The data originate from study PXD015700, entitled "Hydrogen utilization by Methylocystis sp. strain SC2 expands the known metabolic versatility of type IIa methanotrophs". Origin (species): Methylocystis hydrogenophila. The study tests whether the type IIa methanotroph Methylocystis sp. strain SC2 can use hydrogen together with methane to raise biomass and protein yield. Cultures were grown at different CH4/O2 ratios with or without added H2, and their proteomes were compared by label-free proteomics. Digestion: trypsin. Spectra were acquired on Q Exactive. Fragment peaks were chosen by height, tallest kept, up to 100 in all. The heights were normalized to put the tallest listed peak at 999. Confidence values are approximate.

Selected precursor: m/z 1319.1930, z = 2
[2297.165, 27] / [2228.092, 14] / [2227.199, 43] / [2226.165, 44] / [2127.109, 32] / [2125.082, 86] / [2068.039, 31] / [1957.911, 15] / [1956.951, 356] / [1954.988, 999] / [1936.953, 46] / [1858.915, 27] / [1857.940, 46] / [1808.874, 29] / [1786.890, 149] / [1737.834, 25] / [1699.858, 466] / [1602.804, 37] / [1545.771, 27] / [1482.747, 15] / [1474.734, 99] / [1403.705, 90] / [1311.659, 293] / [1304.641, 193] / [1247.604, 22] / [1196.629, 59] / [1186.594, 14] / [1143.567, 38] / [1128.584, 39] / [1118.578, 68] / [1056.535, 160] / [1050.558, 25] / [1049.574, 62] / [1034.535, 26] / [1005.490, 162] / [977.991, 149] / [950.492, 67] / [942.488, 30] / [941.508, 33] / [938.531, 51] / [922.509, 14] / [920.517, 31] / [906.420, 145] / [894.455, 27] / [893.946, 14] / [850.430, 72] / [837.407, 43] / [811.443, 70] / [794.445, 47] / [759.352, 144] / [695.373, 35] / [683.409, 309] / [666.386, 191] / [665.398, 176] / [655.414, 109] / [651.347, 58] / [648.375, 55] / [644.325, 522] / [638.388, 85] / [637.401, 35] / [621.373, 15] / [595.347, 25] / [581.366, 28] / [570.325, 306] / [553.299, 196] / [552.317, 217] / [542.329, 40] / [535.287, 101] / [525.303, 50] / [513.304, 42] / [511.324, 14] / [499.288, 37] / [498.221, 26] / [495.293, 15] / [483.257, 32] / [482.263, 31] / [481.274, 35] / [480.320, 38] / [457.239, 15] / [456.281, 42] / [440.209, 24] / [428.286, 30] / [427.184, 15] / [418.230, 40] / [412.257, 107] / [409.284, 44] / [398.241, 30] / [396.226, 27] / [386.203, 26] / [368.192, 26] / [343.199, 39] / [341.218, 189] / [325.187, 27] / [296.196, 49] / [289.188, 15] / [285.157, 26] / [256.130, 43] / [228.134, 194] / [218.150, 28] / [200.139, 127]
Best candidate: NILATGLPASPGAAVGEIVFDPEEAAK 99%
Formula: C118H189N29O39; Error: +0.6 ppm; Explained intensity: 70%; Backbone bonds with an ion: 22 of 26; Stretches of unproven order: N1-I2, G16-E17, P22-E23, A26-K27
Ions assigned:
200.139	a2
218.150	y2
228.134	b2
256.130	internal PAS
289.188	y3
341.218	b3
343.199	internal LATG
396.226	internal PGAAV
412.257	b4
418.230	y4
427.184	internal PEEA
495.293	b5-H2O
498.221	internal PEEAA
513.304	b5
542.329	a6
552.317	b6-H2O
553.299	b6-NH3
570.325	b6
644.325	y6
655.414	a7
665.398	b7-H2O
666.386	b7-NH3
683.409	b7
759.352	y7
850.430	y17^2
893.946	y18^2
894.455	y18^2 13C
906.420	y8
920.517	b10-H2O
938.531	b10
977.991	y20^2
1005.490	y9
1034.535	y21^2
1118.578	y10
1196.629	y25-H2O^2
1304.641	y12
1403.705	y13
1474.734	y14
1545.771	y15
1602.804	y16
1699.858	y17
1786.890	y18
1857.940	y19
1936.953	y20-H2O
1954.988	y20
2125.082	y22
2297.165	y24